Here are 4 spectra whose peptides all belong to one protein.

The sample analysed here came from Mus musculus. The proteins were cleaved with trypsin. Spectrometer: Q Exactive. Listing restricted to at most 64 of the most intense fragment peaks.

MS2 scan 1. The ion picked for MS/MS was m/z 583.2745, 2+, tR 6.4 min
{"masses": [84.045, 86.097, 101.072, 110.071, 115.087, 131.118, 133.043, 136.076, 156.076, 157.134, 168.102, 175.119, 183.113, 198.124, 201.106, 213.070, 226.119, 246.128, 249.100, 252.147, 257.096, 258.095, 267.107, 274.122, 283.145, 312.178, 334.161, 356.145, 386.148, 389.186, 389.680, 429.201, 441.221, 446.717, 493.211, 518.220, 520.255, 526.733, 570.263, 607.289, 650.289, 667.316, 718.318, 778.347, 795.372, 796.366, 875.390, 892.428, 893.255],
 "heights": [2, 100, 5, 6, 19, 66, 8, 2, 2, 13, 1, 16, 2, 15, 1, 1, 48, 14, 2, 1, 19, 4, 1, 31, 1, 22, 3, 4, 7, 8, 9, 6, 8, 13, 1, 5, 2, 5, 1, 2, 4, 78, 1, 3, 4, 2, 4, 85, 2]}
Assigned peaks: 175.119 y1 +R | 312.178 y2 +H | 441.221 y3 +E | 570.263 y4 +E | 667.316 y5 +P | 334.161 y5++ | 795.372 y6 +Q | 892.428 y7 +P | 446.717 y7++ | 526.733 y8++ +C[Carbamidomethyl] | 274.122 b2 +IC[Carbamidomethyl] | 650.289 y5-NH3 | 778.347 y6-NH3 | 389.186 y6-H2O++ | 389.680 y6-NH3++ | 518.220 y8-NH3++ | 246.128 a2 | 198.124 int(PQ-CO) | 226.119 int(PQ) | 249.100 int(EH-H2O) | 267.107 int(EH) | 356.145 int(PEE) | 386.148 int(C[Carbamidomethyl]PQ) | 718.318 int(PQPEEH) | 84.045 imm E-H2O | 86.097 imm L/I | 101.072 imm Q | 110.071 imm H | 133.043 imm C(cam)
Best hit: IC[Carbamidomethyl]PQPEEHR (confidence 0.99)

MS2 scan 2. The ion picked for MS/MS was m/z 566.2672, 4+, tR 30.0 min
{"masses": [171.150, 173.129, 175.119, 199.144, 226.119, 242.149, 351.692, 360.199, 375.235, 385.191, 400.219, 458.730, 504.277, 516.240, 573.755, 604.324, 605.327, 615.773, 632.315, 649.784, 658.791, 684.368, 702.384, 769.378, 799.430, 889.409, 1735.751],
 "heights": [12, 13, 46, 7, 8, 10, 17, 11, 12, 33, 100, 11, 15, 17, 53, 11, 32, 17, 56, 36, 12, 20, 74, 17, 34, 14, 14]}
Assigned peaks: 175.119 y1 +R | 375.235 y3 +TV | 504.277 y4 +E | 605.327 y5 +T | 702.384 y6 +P | 351.692 y6++ | 799.430 y7 +P | 400.219 y7++ | 632.315 b5 | 769.378 b6 +H | 385.191 b6++ | 458.730 b7++ +F | 516.240 b8++ +D | 573.755 b9++ +D | 684.368 y6-H2O | 658.791 b11-H2O++ | 604.324 a5
Best hit: NRDFVHFDDTSEPPTETVR (confidence 0.99)

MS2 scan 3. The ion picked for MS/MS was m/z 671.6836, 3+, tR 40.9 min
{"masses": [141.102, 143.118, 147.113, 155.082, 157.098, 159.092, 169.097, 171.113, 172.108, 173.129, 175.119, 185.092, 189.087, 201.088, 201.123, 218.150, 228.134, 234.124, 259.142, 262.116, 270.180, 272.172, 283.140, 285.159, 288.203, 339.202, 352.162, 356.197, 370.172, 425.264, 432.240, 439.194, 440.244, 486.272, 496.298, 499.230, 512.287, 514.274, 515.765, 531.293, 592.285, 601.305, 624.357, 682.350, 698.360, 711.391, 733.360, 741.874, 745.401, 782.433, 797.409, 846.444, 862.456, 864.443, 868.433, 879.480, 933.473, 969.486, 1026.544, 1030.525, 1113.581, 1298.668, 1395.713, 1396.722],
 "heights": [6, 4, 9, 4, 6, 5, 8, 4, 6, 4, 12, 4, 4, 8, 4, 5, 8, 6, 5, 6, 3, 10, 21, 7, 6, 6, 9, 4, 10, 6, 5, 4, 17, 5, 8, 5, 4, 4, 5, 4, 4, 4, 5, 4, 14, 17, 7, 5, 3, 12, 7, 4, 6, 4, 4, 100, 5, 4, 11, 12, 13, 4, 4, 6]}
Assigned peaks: 175.119 y1 +R | 288.203 y2 +L | 425.264 y3 +H | 496.298 y4 +A | 624.357 y5 +Q | 711.391 y6 +S | 356.197 y6++ | 782.433 y7 +A | 879.480 y8 +P | 440.244 y8++ | 1026.544 y9 +F | 1113.581 y10 +S | 1298.668 y12 +GQ | 1395.713 y13 +P | 698.360 y13++ | 741.874 y14++ +S | 157.098 b2 +VG | 270.180 b3 +L | 531.293 b5 +NF | 862.456 y8-NH3 | 733.360 y14-NH3++ | 601.305 b6-NH3 | 969.486 b10-H2O | 141.102 int(PA-CO) | 143.118 int(GL-CO) | 155.082 int(PG) | 169.097 int(PA) | 171.113 int(GL) | 185.092 int(SP) | 228.134 int(LN) | 234.124 int(NF-CO) | 262.116 int(NF) | 283.140 int(PGQ) | 285.159 int(GLN) | 370.172 int(SPGQ) | 592.285 int(PASQAH) | 1396.722 y13 iso1
Best hit: VGLNFSPGQSFPASQAHLR (confidence 0.99)

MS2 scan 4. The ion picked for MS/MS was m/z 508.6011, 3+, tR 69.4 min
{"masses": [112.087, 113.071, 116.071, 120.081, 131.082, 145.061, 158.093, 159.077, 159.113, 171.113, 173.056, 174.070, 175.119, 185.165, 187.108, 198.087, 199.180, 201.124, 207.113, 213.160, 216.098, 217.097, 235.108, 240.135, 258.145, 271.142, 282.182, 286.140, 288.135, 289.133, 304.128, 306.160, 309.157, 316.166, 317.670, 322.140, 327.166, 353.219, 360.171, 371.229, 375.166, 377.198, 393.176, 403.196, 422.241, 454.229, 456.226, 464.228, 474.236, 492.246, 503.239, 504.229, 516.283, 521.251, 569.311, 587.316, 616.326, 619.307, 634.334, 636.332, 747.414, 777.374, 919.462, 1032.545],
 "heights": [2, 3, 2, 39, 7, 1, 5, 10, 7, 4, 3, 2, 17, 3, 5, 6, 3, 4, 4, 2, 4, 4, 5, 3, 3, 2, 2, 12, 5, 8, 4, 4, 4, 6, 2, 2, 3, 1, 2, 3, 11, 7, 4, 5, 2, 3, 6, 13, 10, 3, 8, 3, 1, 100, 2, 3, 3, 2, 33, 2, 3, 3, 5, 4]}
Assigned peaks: 175.119 y1 +R | 306.160 y2 +M | 377.198 y3 +A | 464.228 y4 +S | 521.251 y5 +G | 634.334 y6 +L | 317.670 y6++ | 747.414 y7 +I | 919.462 y9 +GD | 1032.545 y10 +L | 159.077 b2 +AS | 393.176 b4 +FS | 492.246 b5 +V | 777.374 b8 +LGD | 158.093 y1-NH3 | 289.133 y2-NH3 | 360.171 y3-NH3 | 503.239 y5-H2O | 504.229 y5-NH3 | 616.326 y6-H2O | 309.157 y6-NH3++ | 288.135 b3-H2O | 375.166 b4-H2O | 474.236 b5-H2O | 587.316 b6-H2O | 131.082 a2 | 145.061 int(GS) | 159.113 int(SV-CO) | 171.113 int(LG) | 173.056 int(GD) | 185.165 int(VL-CO) | 187.108 int(SV) | 198.087 int(GSA-H2O) | 207.113 int(SF-CO) | 213.160 int(VL) | 216.098 int(GSA) | 217.097 int(SF-H2O) | 235.108 int(SF) | 240.135 int(LGS-H2O) | 258.145 int(LGS) | 286.140 int(LGD) | 304.128 int(SFS-H2O) | 322.140 int(SFS) | 371.229 int(ILGS) | 112.087 imm R-NH3 | 120.081 imm F
Best hit: ASFSVLGDILGSAMR (confidence 0.99)

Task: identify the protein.
Alpha-2-macroglobulin (A2M, Q7SIH1, Bos taurus).